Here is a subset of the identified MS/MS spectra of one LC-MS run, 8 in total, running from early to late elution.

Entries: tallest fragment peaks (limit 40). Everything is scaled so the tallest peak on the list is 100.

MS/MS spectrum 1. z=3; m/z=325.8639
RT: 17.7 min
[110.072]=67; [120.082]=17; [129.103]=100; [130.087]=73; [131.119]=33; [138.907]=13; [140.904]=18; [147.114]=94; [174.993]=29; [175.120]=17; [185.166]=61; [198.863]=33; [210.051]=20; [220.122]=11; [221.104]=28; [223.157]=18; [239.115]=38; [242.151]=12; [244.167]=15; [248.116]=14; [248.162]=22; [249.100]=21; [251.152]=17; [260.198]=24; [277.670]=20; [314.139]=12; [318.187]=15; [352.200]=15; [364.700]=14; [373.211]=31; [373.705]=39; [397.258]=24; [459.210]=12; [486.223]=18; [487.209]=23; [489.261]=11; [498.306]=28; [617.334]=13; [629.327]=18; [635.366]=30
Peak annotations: y1 +K 147.114; y2 +I 260.198; y3 +H 397.258; y4 +T 498.306; y5 +H 635.366; y5 2+ 318.187; y1-H2O 129.103; y1-NH3 130.087; y6-H2O 2+ 373.211; y6-NH3 2+ 373.705; a2 185.166; internal-HT-H2O 221.104; internal-HI-CO 223.157; internal-HT 239.115; internal-IQ 242.151; internal-HI 251.152; internal-THI 352.200; internal-HTHI 489.261; imm(H) 110.072
Proposed peptide: VIQHTHIK
Conf.: 0.99

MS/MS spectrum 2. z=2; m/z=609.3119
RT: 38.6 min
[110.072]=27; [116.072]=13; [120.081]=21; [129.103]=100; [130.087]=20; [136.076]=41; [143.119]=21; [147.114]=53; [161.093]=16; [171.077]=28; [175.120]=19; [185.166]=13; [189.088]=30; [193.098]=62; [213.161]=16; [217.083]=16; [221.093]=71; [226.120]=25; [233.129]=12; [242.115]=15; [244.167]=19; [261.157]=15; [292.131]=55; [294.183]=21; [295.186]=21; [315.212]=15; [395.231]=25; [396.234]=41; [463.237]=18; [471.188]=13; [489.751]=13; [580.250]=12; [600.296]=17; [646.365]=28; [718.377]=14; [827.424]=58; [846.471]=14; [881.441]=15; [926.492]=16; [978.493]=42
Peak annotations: y1 +K 147.114; y4 +C[Carbamidomethyl]GV 463.237; y5 +H 600.296; y8 +GGI 827.424; y9 +V 926.492; b2 +GY 221.093; b3 +A 292.131; y1-H2O 129.103; y1-NH3 130.087; a2 193.098; imm(H) 110.072; imm(Y) 136.076
Proposed peptide: GYAVGGIHC[Carbamidomethyl]GVK
Conf.: 0.99

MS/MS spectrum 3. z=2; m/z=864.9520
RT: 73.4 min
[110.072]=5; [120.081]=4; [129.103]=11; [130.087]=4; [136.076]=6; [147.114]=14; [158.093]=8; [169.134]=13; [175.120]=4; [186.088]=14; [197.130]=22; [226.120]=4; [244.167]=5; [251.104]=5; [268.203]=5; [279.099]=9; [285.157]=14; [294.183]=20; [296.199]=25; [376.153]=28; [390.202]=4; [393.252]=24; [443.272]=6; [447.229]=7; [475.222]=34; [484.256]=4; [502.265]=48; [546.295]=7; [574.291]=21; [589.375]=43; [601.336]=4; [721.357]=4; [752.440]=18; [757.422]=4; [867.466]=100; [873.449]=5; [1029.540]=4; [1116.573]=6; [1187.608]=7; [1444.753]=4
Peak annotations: y1 +K 147.114; y5 502.265; y6 +V 601.336; y9 +SNA 873.449; y11 +GV 1029.540; y12 +S 1116.573; y13 +A 1187.608; y16 +SGI 1444.753; b2 +NA 186.088; b3 +V 285.157; y1-H2O 129.103; y1-NH3 130.087; y5-H2O 484.256; a2 158.093
Proposed peptide: NAVSGIASGVSNAVPSGNK
Conf.: 0.99

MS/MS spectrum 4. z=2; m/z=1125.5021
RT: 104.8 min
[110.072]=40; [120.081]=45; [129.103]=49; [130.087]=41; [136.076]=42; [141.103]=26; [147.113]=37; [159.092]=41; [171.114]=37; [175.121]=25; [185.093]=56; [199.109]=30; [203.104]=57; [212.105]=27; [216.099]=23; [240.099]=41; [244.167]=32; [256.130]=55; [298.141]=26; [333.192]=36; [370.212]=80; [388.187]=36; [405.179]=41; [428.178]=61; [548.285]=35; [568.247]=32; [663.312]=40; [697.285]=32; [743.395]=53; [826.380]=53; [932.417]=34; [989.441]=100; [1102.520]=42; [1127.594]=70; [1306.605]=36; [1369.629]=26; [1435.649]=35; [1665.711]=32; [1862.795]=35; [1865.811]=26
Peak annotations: y1 +K 147.113; y2 +W 333.192; y4 +NT 548.285; y5 +D 663.312; y6 +Y 826.380; y7 +Y 989.441; y8 +I 1102.520; y10 +GF 1306.605; y11 +E 1435.649; y15 1862.795; b2 +TT 203.104; b4 +AN 388.187; y1-H2O 129.103; y1-NH3 130.087; b2-H2O 185.093; b3-H2O 256.130; internal-PT-CO 171.114; internal-PT 199.109; internal-NP 212.105; internal-TN 216.099; internal-PTND 428.178; imm(F) 120.081; imm(Y) 136.076; imm(W) 159.092
Proposed peptide: TTANPTNDEGFIYYDNTWK
Conf.: 0.90

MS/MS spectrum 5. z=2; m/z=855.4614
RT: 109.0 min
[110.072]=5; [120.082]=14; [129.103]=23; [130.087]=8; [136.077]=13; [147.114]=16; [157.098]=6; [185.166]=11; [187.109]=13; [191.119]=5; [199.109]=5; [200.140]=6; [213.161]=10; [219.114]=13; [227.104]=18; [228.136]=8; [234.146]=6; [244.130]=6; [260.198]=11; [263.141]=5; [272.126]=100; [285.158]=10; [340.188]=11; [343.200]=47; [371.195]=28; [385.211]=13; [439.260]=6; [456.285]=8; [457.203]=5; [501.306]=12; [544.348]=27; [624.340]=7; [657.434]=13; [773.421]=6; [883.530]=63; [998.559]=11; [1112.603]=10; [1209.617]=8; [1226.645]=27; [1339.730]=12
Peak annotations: y1 +K 147.114; y2 +L 260.198; y5 +GNL 544.348; y6 +I 657.434; y8 +PE 883.530; y9 +D 998.559; y10 +N 1112.603; y11 +N 1226.645; y12 +I 1339.730; b2 +VG 157.098; b3 +D 272.126; b4 +V 371.195; y1-NH3 130.087; y11-NH3 1209.617; a2 129.103; a3 244.130; a4 343.200; internal-VI-CO 185.166; internal-PE-CO 199.109; internal-IN-CO 200.140; internal-VI 213.161; internal-PE 227.104; internal-IN 228.136; internal-IGN 285.158; internal-PEI 340.188; internal-GDVI 385.211; internal-INND 457.203; internal-PEIGNL 624.340
Proposed peptide: VGDVINNDPEIGNLLK
Conf.: 0.99

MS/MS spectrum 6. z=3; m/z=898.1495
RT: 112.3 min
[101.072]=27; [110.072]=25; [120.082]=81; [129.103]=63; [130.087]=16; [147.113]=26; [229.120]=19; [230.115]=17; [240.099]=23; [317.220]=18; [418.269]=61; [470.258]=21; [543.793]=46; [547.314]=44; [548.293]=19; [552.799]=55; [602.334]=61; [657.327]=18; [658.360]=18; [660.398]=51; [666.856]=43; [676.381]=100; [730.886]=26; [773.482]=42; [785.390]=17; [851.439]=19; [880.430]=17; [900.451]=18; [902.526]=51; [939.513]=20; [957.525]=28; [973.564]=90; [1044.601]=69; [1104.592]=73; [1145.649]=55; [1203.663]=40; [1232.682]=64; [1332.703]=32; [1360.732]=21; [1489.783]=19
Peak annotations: y1 +K 147.113; y3 +GI 317.220; y4 +T 418.269; y5 +E 547.314; y6 +L 660.398; y7 +I 773.482; y8 +E 902.526; y9 +A 973.564; y10 +A 1044.601; y11 +T 1145.649; y12 +S 1232.682; y13 +Q 1360.732; y14 +E 1489.783; b6 676.381; b9 +PPS 957.525; b10 +F 1104.592; b10 2+ 552.799; b11 +V 1203.663; b11 2+ 602.334; b12 +E 1332.703; b12 2+ 666.856; b13 2+ +Q 730.886; y1-H2O 129.103; y1-NH3 130.087; b9-H2O 939.513; b9-H2O 2+ 470.258; b10-H2O 2+ 543.793; b16-H2O 2+ 851.439; internal-VE 229.120; internal-PPSFVE 657.327; imm(Q) 101.072; imm(H) 110.072; imm(F) 120.082
Proposed peptide: KPIHAEPPSFVEQSTAAEILETGIK
Conf.: 0.99

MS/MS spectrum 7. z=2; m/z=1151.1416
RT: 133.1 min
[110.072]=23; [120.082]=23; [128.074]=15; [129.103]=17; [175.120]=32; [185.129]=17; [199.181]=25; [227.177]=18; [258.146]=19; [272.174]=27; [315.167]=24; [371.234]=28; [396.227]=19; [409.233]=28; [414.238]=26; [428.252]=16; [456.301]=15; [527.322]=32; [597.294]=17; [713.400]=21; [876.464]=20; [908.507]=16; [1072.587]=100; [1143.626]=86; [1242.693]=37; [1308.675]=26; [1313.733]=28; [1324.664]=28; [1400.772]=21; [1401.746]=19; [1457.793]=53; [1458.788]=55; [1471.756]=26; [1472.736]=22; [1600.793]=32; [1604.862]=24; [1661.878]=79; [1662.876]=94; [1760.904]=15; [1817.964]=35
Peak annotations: y1 +R 175.120; y2 +P 272.174; y4 +LA 456.301; y7 +GAE 713.400; y8 +Y 876.464; y10 +PV 1072.587; y11 +A 1143.626; y12 +V 1242.693; y13 +A 1313.733; y14 +S 1400.772; y15 +G 1457.793; y16 +F 1604.862; y17 +G 1661.878; y19 +GV 1817.964; b2 +II 227.177; b4 +SG 371.234; a2 199.181; internal-ISG 258.146; internal-SGIG 315.167; imm(F) 120.082; y15 13C 1458.788; y17 13C 1662.876
Proposed peptide: IISGIGVGFGSAVAPVYGAELAPR
Conf.: 0.99
Another precursor seems to contribute: ALIDTSVEYGVEDVVIGMPHR [z=2] - b2 185.129; y3 409.233; y5 597.294; y12 1308.675; y13 1471.756; y14 1600.793; b17 1760.904

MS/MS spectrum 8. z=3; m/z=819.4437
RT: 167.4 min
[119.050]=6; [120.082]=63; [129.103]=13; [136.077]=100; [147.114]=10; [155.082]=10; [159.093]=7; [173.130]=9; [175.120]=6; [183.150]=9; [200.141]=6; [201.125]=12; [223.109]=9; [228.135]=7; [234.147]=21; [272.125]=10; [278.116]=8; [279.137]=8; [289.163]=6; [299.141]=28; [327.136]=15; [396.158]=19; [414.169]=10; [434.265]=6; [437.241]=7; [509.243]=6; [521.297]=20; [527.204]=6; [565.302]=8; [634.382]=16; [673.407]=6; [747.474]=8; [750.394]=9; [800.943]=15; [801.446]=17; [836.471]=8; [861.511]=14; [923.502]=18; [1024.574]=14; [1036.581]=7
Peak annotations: y1 +R 175.120; y3 +GG 289.163; y7 673.407; y8 +Y 836.471; y9 +S 923.502; y10 +L 1036.581; y15 2+ 800.943; internal-LGG 228.135; internal-GDV 272.125; internal-PPLE 437.241; internal-PPLEQ 565.302; imm(Y) 136.077; y15 2+ 13C 801.446
Proposed peptide: VSADGDVVLPPLEQLSYSALLGGR
Conf.: 0.90

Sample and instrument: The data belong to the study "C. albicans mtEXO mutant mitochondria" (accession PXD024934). Sample organism: Candida albicans. Experimental condition: material: isolated mitochondria; extract: FASP trypsin digest. Proteins were cut into peptides with trypsin. MS instrument: LTQ Orbitrap Elite | fragmentation: HCD.